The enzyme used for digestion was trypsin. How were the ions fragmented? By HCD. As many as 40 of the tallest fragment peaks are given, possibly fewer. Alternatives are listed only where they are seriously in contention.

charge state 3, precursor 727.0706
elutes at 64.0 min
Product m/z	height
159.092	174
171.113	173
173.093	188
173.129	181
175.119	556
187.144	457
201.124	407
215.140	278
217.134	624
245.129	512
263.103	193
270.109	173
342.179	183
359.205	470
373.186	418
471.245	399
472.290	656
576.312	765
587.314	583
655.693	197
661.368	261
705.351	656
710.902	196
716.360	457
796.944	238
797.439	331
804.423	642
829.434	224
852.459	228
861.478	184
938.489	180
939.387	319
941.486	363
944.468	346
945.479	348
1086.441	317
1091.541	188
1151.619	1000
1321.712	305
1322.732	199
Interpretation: LTPFQTAVGLPLHVSTNLDR [90%]
Intensity explained: 64%; Bond coverage: 9 of 19; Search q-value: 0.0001
Fragment ions: 171.113 -> int. AV | 173.093 -> int. TA | 175.119 -> y1 | 187.144 -> a2 | 215.140 -> b2 | 217.134 -> int. PF-CO | 245.129 -> int. PF | 373.186 -> int. PFQ | 471.245 -> y8++ | 576.312 -> y10++ | 587.314 -> b5 | 655.693 -> y18+++ | 661.368 -> y12++ | 705.351 -> y6 | 710.902 -> y13++ | 796.944 -> y15++ | 797.439 -> y15++ isotope | 804.423 -> y7 | 852.459 -> y16-NH3++ | 941.486 -> y8 | 1151.619 -> y10 | 1321.712 -> y12
Probable second peptide in the scan: GAEHGIDSDGFFDLEDLPSR, 3+, precursor 726.33. Ions: 359.205 -> y3 | 472.290 -> y4 | 716.360 -> y6 | 939.387 -> b10 | 944.468 -> y8 | 1091.541 -> y9